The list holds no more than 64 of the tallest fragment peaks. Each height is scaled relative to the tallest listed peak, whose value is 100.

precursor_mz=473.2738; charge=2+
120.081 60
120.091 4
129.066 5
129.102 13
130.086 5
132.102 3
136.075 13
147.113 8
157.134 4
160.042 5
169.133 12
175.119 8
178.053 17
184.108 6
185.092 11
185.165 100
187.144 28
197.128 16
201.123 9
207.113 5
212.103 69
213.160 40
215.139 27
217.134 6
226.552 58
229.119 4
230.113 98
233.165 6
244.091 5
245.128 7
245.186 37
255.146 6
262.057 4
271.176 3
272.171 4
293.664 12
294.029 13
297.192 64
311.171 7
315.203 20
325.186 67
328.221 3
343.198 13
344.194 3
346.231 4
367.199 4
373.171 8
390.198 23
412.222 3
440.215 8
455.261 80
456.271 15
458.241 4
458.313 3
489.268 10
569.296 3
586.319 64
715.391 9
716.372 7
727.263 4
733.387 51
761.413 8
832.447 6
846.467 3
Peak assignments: 147.113 = y1 +K; 390.198 = y3 +NE; 489.268 = y4 +V; 586.319 = y5 +P; 293.664 = y5^2+; 733.387 = y6 +F; 367.199 = y6^2+; 846.467 = y7 +I; 213.160 = b2 +VI; 129.102 = y1-18; 130.086 = y1-17; 373.171 = y3-17; 569.296 = y5-17; 185.165 = a2; 311.171 = internal PVN; 344.194 = internal FPV; 440.215 = internal PVNE; 458.241 = internal FPVN; 120.081 = imm F
ID: VIFPVNEK - 0.99
PTMs: none | Calculated monoisotopic mass: 944.5331 Da | Precursor error: -0.1 ppm | Share of listed intensity explained: 35% | Cleavages seen: 6 of 7 | Protein match: Carbohydrate ABC transporter substrate-binding protein (CBS1_00525, A0ABX5QPJ0) | Precursor neutral mass: 944.533 Da | Specificity: one end was not made by the enzyme | Order not fixed by the main ion series: N6-E7

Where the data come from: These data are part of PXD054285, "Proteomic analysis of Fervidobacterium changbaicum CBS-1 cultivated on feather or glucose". The sample analysed here came from Fervidobacterium changbaicum. Protein cleavage by trypsin. Instrument | Orbitrap Exploris 480.